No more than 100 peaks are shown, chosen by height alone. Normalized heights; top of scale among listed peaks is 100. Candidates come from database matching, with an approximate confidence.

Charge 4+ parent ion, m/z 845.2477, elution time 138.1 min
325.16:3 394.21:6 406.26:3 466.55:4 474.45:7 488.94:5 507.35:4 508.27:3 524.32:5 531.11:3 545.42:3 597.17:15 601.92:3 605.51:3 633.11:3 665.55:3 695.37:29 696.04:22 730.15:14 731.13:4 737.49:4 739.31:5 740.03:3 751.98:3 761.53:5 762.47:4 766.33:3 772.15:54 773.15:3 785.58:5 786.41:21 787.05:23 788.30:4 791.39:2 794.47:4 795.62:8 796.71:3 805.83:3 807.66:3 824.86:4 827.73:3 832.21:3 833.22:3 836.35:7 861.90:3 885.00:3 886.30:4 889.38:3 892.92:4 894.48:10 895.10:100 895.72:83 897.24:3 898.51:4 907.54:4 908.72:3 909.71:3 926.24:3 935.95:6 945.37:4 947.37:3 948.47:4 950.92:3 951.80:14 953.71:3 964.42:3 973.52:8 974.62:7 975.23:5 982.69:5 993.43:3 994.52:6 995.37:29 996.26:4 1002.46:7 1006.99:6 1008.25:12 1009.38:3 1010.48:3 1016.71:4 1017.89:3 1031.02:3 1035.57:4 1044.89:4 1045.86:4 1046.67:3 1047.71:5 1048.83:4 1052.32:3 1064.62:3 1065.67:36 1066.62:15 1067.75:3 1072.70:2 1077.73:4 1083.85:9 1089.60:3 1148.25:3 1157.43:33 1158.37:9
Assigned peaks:
* 605.51 = y3
* 895.10 = y11²⁺
* 951.80 = y12²⁺
* 995.37 = y13²⁺
* 1157.43 = y16²⁺
* 772.15 = y16³⁺
* 406.26 = b1
* 737.49 = b4
* 794.47 = b5
* 907.54 = b6
* 994.52 = b7
* 1065.67 = b8
* 695.37 = b11²⁺
* 1008.25 = b17²⁺
* 730.15 = b12-H2O²⁺
* 786.41 = b13-H2O²⁺
* 795.62 = b13²⁺ or y17³⁺
* 1066.62 = b8 13C
Likeliest peptide: [+304.2071]-TPSFGISAPQVSIPDVNVNLK[+304.2071]GPK[+304.2071]
Probability correct: 99%
Mods: a TMTpro tag on the N-terminus, a TMTpro tag on K21 and a TMTpro tag on K24
Elemental formula: C135[13C]21H256N32[15N]6O43
Monoisotopic mass: 3376.9540 Da
Precursor mass error: +2.3 ppm
Intensity explained: 46%
Cleavages seen: 11 of 23
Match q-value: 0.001
Species: Homo sapiens
Observed mass: 3376.962 Da

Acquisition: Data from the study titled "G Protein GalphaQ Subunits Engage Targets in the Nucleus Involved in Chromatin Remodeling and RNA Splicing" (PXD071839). The sample comes from Homo sapiens. Recorded for this sample: strain: HEK293A; material: cells; extract: streptavidin pulldown of biotinylated proteins; multiplexed conditions: Galphaq(Q209L)-TurboID, Galphaq(wild type)-TurboID, TurboID-CaaX control. The peptides result from digestion with trypsin. MS/MS on Orbitrap Fusion, fragmentation by CID. Fragment tolerance: 0.5 m/z.